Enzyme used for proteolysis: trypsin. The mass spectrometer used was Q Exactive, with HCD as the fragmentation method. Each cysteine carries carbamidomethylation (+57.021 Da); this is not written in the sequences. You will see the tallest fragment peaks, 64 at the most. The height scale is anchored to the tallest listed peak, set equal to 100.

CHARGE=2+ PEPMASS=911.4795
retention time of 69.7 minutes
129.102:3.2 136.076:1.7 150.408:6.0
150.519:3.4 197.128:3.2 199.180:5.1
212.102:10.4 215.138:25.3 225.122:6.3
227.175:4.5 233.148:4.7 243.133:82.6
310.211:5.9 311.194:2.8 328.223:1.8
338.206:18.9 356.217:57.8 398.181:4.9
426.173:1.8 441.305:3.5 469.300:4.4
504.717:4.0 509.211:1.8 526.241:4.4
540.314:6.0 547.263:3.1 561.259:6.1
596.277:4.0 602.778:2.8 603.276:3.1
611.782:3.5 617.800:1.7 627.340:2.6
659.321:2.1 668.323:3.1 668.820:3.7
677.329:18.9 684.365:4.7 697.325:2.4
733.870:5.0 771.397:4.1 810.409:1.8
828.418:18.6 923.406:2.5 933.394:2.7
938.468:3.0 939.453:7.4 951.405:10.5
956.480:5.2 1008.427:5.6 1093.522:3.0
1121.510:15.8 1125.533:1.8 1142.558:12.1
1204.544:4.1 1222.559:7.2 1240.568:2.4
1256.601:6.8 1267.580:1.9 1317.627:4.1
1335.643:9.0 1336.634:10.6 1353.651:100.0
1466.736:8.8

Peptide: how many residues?
17 residues.

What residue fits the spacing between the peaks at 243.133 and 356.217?
Subtraction gives 113.084, which matches the residue mass of leucine or isoleucine (L/I) (113.084).

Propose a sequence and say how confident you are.
ELLLPNWQGSGSHGLTI (0.99)

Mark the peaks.
LL-CO internal (199.180); PN internal (212.102); a_2 (215.138); b_2-H2O (225.122); LL internal (227.175); y_2 (233.148); b_2 (243.133); a_3 (328.223); b_3-H2O (338.206); b_3 (356.217); PNW internal (398.181); a_4 (441.305); b_4 (469.300); PNWQ internal (526.241); y_5 (540.314); y_6 (627.340); y_13-H2O^2+ (668.323); y_13-NH3^2+ (668.820); y_13^2+ (677.329); y_7 (684.365); y_14^2+ (733.870); y_8 (771.397); y_9-H2O (810.409); y_9 (828.418); y_10-H2O (938.468); y_10-NH3 (939.453); y_10 (956.480); y_11-NH3 (1125.533); y_11 (1142.558); y_12 (1256.601); y_13-H2O (1335.643); y_13-NH3 (1336.634); y_13 (1353.651); y_14 (1466.736)

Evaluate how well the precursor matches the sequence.
Theoretical m/z = 911.4783, thus error = +1.3 ppm.

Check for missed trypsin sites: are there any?
Zero missed sites.